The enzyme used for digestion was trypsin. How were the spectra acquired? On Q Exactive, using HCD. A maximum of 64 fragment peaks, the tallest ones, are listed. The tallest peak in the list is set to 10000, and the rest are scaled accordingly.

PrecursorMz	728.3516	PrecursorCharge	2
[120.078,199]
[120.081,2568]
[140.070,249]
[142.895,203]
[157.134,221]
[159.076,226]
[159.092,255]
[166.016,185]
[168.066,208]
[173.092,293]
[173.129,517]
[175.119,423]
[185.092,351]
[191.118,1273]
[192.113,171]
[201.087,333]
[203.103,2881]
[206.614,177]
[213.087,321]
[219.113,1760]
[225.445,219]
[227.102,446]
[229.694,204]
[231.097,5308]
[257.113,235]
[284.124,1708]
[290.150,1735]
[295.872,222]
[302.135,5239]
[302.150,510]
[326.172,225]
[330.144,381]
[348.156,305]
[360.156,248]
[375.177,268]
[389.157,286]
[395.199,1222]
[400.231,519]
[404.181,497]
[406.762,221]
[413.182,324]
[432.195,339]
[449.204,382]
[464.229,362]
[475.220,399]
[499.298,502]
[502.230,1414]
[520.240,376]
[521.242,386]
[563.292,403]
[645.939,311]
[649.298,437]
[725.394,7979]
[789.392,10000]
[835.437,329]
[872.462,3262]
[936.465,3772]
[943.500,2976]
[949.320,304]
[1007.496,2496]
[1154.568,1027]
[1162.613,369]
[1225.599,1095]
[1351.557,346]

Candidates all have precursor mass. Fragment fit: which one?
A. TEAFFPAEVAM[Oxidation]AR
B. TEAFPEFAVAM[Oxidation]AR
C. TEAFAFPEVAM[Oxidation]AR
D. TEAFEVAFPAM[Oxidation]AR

Option C: TEAFAFPEVAM[Oxidation]AR. b and y ion matches: 9 for A, 9 for B, 13 for C and 8 for D.

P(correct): 0.99
Fragment ions: y1 +R (175.119), y4 +AM[Oxidation]A (464.229), y5 +V (563.292), y7 +PE (789.392), y7++ (395.199), y8 +F (936.465), y9 +A (1007.496), y10 +F (1154.568), y11 +A (1225.599), b2 +TE (231.097), b3 +A (302.135), b4 +F (449.204), b5 +A (520.240), y4-CH4SO (400.231), y5-CH4SO (499.298), y7-CH4SO (725.394), y8-CH4SO (872.462), y9-CH4SO (943.500), b2-H2O (213.087), b3-H2O (284.124), b5-H2O (502.230), b6-H2O (649.298), a2 (203.103), int(EA-CO) (173.092), int(AF-CO) (191.118), int(EA) (201.087), int(AF) (219.113), int(PE) (227.102), int(AFA) (290.150), int(PEV) (326.172), int(EAF-H2O) (330.144), int(EAF) (348.156), F immonium (120.081)